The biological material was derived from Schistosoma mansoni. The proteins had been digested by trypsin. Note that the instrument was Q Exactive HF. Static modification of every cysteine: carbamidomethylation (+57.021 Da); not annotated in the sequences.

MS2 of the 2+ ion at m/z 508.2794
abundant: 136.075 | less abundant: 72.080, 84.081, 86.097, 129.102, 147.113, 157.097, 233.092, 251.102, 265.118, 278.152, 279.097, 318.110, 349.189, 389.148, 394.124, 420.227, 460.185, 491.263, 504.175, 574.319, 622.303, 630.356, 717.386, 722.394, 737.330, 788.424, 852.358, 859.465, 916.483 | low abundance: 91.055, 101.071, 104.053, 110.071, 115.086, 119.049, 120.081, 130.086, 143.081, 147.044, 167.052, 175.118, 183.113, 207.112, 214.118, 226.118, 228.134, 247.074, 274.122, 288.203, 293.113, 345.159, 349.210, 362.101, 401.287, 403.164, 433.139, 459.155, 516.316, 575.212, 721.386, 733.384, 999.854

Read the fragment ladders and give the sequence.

Precursor neutral mass is 1014.544 Da (m/z 508.2794, charge state 2+).

y series | from C-terminus | start H2O + H+ (19.018):
y1 175.118: +156.100 = R
y2 288.203: +113.085 = L/I
y3 401.287: +113.084 = L/I
y4 516.316: +115.029 = D
y5 630.356: +114.040 = N
y6 717.386: +87.030 = S
y7 788.424: +71.038 = A
y8 859.465: +71.041 = A
y9 916.483: +57.018 = G
Between the last y ion and the whole peptide (MH+): 99.07 = V

b series | from N-terminus | start H+ (1.007):
b(n) 157.097: +156.090 = possibly R, or G + V (order not shown)
b(n) 228.134: +71.037 = A

This spectrum was matched to VGAASNDLLR, which has a computed mass of 1014.546 Da. These steps cannot tell L from I.

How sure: very strong
Assigned peaks:
* 916.483 = y9
* 717.386 = y6
* 72.080 = Imm-V
* 788.424 = y7
* 129.102 = a2
* 157.097 = b2
* 86.097 = Imm-L/I
* 630.356 = y5
* 859.465 = y8
* 175.118 = y1
* 401.287 = y3
* 228.134 = b3
* 288.203 = y2
* 516.316 = y4
Probably co-isolated: YDDMAAAMK/2 at m/z 508.21, with y1 147.113, y2 278.152, b2 279.097, y3 349.189, b3 394.124, y4 420.227, y5 491.263, y6 622.303, y7 737.330, y8 852.358